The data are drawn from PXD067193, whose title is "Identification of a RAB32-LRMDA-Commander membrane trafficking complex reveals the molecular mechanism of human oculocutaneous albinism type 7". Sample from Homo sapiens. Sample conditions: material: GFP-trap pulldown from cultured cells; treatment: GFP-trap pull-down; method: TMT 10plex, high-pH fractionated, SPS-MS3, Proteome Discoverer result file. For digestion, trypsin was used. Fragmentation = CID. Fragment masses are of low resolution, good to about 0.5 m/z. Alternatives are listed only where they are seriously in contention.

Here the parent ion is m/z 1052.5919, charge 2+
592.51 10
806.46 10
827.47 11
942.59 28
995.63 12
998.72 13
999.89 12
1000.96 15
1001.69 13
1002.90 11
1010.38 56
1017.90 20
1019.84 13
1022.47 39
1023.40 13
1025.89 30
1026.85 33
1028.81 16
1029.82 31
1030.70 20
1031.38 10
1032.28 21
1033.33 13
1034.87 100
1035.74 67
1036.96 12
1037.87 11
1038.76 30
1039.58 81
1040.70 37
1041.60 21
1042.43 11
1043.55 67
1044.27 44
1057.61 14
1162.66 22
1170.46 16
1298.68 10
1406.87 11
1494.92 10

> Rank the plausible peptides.
- [TMT6plex]-ILELEDDIQTISEK[TMT6plex]: 0.99

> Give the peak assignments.
y3 = 592.51 | y5 = 806.46 | y8 = 1162.66 | y10 = 1406.87 | b5 = 827.47 | b6 = 942.59 | b7 = 1057.61 | b8 = 1170.46 | b9 = 1298.68 | b7-H2O = 1039.58 | b11-H2O = 1494.92 | parent-H2O(2+) = 1043.55 | b7-H2O iso1 = 1040.70

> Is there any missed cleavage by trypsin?
None present.

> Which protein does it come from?
Calcium-binding and coiled-coil domain-containing protein 1 (CALCOCO1, Q9P1Z2), residues 230 to 243.

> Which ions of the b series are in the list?
b5, b6, b7, b8 and b9.